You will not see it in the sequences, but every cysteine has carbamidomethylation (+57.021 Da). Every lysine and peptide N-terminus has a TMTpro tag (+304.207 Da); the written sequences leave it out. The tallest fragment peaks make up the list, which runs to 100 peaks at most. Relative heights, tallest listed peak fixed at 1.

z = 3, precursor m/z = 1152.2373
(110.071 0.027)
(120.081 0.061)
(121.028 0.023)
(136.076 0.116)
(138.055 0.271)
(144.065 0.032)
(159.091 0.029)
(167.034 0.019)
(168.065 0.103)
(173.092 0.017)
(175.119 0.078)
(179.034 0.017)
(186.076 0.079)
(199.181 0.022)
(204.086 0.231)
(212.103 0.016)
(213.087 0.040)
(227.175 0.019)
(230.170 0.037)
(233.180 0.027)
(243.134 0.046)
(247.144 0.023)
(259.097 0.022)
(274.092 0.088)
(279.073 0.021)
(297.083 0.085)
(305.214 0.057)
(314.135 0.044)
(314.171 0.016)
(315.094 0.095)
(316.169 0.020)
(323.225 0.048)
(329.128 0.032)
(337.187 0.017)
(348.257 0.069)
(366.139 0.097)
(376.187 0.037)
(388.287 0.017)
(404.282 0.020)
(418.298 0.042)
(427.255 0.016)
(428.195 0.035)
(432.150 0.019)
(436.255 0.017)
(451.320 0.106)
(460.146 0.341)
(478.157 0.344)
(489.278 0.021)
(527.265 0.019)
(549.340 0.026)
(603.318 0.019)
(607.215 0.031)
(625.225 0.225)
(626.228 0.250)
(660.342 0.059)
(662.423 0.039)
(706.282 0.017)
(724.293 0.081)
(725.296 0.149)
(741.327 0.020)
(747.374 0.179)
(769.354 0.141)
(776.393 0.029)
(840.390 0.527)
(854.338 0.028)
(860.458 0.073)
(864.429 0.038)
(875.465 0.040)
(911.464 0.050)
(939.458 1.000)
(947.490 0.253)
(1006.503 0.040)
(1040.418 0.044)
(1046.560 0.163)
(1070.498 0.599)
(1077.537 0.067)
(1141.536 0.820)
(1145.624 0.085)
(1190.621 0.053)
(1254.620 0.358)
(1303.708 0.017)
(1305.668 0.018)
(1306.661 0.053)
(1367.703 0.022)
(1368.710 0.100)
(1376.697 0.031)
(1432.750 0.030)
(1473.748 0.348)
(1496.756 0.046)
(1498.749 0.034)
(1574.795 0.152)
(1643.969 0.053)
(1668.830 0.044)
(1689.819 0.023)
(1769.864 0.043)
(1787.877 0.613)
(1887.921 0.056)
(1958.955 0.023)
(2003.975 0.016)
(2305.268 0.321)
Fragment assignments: 175.12 [y1 +R], 489.28 [y4 +QSV], 603.32 [y5 +N], 660.34 [y6 +G], 747.37 [y7 +S], 860.46 [y8 +L], 947.49 [y9 +S], 1046.56 [y10 +V], 1145.62 [y11 +V], 1305.67 [y12 +C], 1376.70 [y13 +A], 1473.75 [y14 +P], 1574.80 [y15 +T], 1689.82 [y16 +D], 1887.92 [y18 +TP], 1958.96 [y19 +A], 436.26 [b1 +M], 769.35 [b4 +GM[Oxidation]E], 840.39 [b5 +A], 939.46 [b6 +V], 1070.50 [b7 +M], 1141.54 [b8 +A], 1254.62 [b9 +L], 1367.70 [b10 +L], 1496.76 [b11 +E], 1668.83 [b13 +AT], 776.39 [b5-CH4SO], 875.47 [b6-CH4SO], 1006.50 [b7-CH4SO], 1077.54 [b8-CH4SO], 1190.62 [b9-CH4SO], 1303.71 [b10-CH4SO], 1432.75 [b11-CH4SO], 911.46 [a6], 173.09 [internal AT], 199.18 [internal LL-CO], 213.09 [internal PD], 227.18 [internal LL], 243.13 [internal LE], 314.14 [internal TPD], 314.17 [internal LEA], 316.17 [internal MAL], 329.13 [internal PAC], 427.26 [internal ALLE], 428.20 [internal PACV], 527.27 [internal PACVV], 305.21 [cleaved tag]
Likeliest peptide: MGM[Oxidation]EAVMALLEATPDTPACVVSLSGNQSVR [fairly confident, 90%]; alternatively M[Oxidation]GMEAVMALLEATPDTPACVVSLSGNQSVR [doubtful, 5%]
Elemental formula: C138[13C]7H245N37[15N]2O49S4 | Calculated mass: 3453.6937 Da | Precursor error: -1.0 ppm | Explained intensity: 55% | Backbone bonds with an ion: 25 of 29 | Protein: ATP-dependent 6-phosphofructokinase, liver type (Pfkl, P30835) | Location: 316-345 | Protein's organism: Rattus norvegicus | Residues whose order the peaks leave open: G2-E4, Q27-V29

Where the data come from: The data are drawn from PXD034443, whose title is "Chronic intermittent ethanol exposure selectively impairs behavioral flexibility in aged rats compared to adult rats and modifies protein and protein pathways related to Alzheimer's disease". Taxon: Rattus norvegicus. Sample conditions: material: hippocampus; time: aged (70 weeks old at start); tmt mix: ethanol gavage and water gavage rats; fraction: 17. Proteins were digested with trypsin. The mass spectrometer was Q Exactive HF.